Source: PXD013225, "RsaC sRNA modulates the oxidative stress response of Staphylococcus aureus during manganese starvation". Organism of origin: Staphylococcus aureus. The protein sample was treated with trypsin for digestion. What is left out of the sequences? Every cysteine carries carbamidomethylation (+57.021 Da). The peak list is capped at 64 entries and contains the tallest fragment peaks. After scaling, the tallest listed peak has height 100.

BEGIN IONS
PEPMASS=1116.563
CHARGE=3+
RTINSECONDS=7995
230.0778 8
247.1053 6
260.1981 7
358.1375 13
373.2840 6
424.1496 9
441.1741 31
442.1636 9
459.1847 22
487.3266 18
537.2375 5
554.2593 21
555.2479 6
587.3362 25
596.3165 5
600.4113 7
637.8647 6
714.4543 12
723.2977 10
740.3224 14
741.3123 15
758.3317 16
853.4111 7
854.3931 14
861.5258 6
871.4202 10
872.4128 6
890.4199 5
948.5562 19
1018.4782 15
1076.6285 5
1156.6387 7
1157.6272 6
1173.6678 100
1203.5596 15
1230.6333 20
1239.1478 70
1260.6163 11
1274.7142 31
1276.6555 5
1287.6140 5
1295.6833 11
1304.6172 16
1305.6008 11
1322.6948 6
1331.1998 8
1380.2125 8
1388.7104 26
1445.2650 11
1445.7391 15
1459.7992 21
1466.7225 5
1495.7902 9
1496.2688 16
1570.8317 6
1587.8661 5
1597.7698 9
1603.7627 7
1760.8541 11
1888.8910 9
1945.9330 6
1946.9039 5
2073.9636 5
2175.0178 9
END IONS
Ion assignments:
- y2 +LK, 260.1981
- y3 +L, 373.2840
- y4 +N, 487.3266
- y5 +I, 600.4113
- y6 +N, 714.4543
- y7 +F, 861.5258
- y8 +S, 948.5562
- y9 +Q, 1076.6285
- y10 +P, 1173.6678
- y10++, 587.3362
- y11 +T, 1274.7142
- y11++, 637.8647
- y13 +GQ, 1459.7992
- y14 +Q, 1587.8661
- y21++, 1239.1478
- y22++ +I, 1295.6833
- y23++ +A, 1331.1998
- y24++ +D, 1388.7104
- y25++ +I, 1445.2650
- y26++ +T, 1495.7902
- b2 +DN, 230.0778
- b3 +Q, 358.1375
- b4 +T, 459.1847
- b7 +IDA, 758.3317
- b8 +I, 871.4202
- b13, 1466.7225
- b14 +M, 1597.7698
- b15 +Y, 1760.8541
- b16 +Q, 1888.8910
- b17 +G, 1945.9330
- b18 +Q, 2073.9636
- b19 +T, 2175.0178
- y10-NH3, 1156.6387
- y14-NH3, 1570.8317
- y21-NH3++, 1230.6333
- y23-NH3++, 1322.6948
- y24-NH3++, 1380.2125
- b4-H2O, 441.1741
- b4-NH3, 442.1636
- b5-H2O, 554.2593
- b5-NH3, 555.2479
- b7-H2O, 740.3224
- b7-NH3, 741.3123
- b8-H2O, 853.4111
- b8-NH3, 854.3931
- b15-NH3++, 872.4128
- int. PVRNE, 596.3165
Peptide candidates:
  DNQTIDAIPVRNEMYQGQTPQSFNINLLK | secure, 99%
Mods: none; Calculated monoisotopic mass: 3346.6616 Da; Share of listed intensity explained: 81%; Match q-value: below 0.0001; From protein: Ribitol-5-phosphate cytidylyltransferase 1 (tarI1, Q99WW8); Location: 150-178; Species: Staphylococcus aureus; Precursor neutral mass: 3346.667 Da